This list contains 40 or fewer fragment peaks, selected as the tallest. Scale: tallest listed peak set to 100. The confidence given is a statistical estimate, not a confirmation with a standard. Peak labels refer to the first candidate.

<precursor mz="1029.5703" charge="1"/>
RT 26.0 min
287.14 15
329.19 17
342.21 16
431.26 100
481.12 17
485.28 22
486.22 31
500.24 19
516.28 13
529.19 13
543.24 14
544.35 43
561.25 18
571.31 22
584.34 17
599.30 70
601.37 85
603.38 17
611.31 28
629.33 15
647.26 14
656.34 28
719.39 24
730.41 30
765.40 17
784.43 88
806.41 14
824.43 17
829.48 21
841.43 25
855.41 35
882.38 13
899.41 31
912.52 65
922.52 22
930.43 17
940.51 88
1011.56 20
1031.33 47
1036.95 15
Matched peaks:
m/z 342.21: internal GKGV
m/z 431.26: y5
m/z 486.22: b5
m/z 544.35: y6
m/z 571.31: a6
m/z 584.34: y7-NH3
m/z 599.30: b6
m/z 601.37: y7
m/z 656.34: b7
m/z 730.41: y8
m/z 784.43: b8
m/z 824.43: b9-NH3
m/z 829.48: y9
m/z 841.43: b9
m/z 912.52: a10
m/z 922.52: b10-H2O
m/z 940.51: b10
m/z 1011.56: p-H2O
Match: AEVEGLGKGVA (0.99)
PTMs: none | Monoisotopic mass: 1028.5502 Da | Precursor error: +12.4 ppm | Share of listed intensity explained: 64% | Bonds covered: 9 of 10 | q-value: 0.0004 | Taxon: Homo sapiens | Order taken from the database: A1-E2

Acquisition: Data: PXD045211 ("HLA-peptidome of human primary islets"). Species: Homo sapiens. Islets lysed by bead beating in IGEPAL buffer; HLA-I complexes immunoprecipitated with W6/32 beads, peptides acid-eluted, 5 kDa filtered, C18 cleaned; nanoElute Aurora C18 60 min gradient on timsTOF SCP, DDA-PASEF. The sample: material: pancreatic islets; clinical group: non-diabetic donor; treatment: none (untreated); extract: HLA class I-bound peptides (W6/32 immunoprecipitation). The peptides were measured without protease digestion. Spectra were acquired on timsTOF SCP.